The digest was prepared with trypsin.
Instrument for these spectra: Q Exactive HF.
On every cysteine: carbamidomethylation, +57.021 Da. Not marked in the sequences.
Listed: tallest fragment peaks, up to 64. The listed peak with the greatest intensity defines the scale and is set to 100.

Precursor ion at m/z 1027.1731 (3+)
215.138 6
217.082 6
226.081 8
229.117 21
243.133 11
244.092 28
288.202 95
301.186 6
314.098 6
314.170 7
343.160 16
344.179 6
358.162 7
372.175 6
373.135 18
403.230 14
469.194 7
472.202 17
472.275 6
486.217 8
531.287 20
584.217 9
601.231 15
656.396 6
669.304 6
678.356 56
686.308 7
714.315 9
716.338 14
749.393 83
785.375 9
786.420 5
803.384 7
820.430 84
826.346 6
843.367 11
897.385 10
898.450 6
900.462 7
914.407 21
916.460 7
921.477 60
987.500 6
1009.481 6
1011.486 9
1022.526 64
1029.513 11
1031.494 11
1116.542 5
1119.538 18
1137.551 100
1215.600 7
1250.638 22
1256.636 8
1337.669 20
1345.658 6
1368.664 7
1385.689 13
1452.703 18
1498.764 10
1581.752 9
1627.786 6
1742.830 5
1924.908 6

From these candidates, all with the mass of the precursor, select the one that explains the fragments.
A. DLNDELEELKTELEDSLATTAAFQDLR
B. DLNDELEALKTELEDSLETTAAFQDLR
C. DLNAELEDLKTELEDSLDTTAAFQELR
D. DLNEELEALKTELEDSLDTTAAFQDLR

The answer is DLNEELEALKTELEDSLDTTAAFQDLR, option D.

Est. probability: 0.99
What each peak is: 215.138 [internal EL-CO]; 217.082 [internal DT]; 226.081 [internal NE-H2O]; 229.117 [b2+]; 243.133 [internal EL]; 244.092 [internal NE]; 288.202 [y2+]; 314.170 [internal LEA]; 343.160 [b3+]; 344.179 [internal TEL]; 358.162 [internal LED]; 372.175 [internal EEL]; 373.135 [internal NEE]; 403.230 [y3+]; 472.202 [b4+]; 472.275 [internal LKTE]; 486.217 [internal LNEE]; 531.287 [y4+]; 584.217 [b5-NH3+]; 678.356 [y5+]; 749.393 [y6+]; 820.430 [y7+]; 826.346 [b7-NH3+]; 843.367 [b7+]; 897.385 [b8-NH3+]; 914.407 [b8+]; 921.477 [y8+]; 1009.481 [b9-H2O+]; 1022.526 [y9+]; 1119.538 [y10-H2O+]; 1137.551 [y10+]; 1250.638 [y11+]; 1256.636 [b11+]; 1337.669 [y12+]; 1385.689 [b12+]; 1452.703 [y13+]; 1498.764 [b13+]; 1581.752 [y14+]; 1742.830 [b15+]; 1924.908 [y17+]